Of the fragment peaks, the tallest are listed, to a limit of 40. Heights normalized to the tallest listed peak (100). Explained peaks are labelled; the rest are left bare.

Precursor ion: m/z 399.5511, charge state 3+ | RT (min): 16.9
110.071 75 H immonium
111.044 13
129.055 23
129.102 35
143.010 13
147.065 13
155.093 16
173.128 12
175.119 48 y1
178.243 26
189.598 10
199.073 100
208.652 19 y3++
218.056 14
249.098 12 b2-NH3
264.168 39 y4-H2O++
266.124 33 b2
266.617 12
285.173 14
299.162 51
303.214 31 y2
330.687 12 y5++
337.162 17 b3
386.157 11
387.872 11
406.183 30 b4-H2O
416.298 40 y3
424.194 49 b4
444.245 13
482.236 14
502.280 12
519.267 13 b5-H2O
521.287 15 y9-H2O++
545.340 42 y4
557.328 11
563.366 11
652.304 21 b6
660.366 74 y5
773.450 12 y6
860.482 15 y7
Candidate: HQASIN[Deamidated]ELKR - 99%
Formula: C50H85N17O17
Precursor error: +0.4 ppm
Bonds covered: 8 of 9
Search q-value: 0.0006
Source protein: Band 4.1-like protein 1 (EPB41L1, Q9H4G0)
Protein positions: 507-516
Measured neutral mass: 1195.631 Da

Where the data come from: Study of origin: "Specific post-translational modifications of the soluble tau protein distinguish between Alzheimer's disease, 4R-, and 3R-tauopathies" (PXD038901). Sample species: Homo sapiens. Sample details: material: post mortem brain cortex. Proteins were subjected to digestion with trypsin. MS2 spectra: HCD, acquired on Orbitrap Fusion Lumos.